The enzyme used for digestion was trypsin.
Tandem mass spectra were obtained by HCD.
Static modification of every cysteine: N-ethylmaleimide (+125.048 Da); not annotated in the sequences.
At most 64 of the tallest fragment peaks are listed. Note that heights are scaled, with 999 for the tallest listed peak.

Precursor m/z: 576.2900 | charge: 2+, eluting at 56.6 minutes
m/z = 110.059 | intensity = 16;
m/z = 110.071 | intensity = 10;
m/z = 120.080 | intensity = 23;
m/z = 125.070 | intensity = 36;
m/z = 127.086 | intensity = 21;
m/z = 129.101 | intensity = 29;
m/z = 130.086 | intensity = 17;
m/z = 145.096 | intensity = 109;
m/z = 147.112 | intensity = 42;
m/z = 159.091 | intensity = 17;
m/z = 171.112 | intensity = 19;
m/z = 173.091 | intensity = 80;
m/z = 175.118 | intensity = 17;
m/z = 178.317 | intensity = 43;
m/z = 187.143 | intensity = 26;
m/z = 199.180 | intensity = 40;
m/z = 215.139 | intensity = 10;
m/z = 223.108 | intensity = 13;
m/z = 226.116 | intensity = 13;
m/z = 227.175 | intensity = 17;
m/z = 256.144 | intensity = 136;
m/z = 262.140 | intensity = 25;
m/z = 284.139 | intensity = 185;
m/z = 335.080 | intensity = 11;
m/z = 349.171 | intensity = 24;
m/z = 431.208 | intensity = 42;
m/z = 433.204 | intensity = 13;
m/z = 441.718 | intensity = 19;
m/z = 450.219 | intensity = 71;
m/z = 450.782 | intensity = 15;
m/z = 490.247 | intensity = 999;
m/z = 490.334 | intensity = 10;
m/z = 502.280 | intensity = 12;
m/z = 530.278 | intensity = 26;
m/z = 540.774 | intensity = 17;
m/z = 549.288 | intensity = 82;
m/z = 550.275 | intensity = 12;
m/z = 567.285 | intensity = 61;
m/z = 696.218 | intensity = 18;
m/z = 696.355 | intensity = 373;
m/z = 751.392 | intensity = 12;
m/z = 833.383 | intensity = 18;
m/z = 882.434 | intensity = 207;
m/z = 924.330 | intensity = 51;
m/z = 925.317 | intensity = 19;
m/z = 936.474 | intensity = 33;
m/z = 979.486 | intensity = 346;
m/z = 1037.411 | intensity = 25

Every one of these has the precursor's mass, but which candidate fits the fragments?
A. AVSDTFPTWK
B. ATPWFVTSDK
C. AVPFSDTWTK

The peptide is ATPWFVTSDK (B). How many b and y ions does each candidate match? 3 for A, 12 for B and 3 for C.

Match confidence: 0.99
Peak identities:
120.080: imm(F)
129.101: y1-H2O
130.086: y1-NH3
145.096: a2
147.112: y1
159.091: imm(W)
173.091: b2
256.144: int PW-CO
262.140: y2
284.139: int PW
349.171: y3
431.208: int PWF
433.204: y7-NH3 2+
441.718: y7 2+
450.219: y4
490.247: y8 2+
530.278: int PWFV
540.774: y9 2+
549.288: y5
567.285: parent-H2O 2+
696.355: y6
882.434: y7
979.486: y8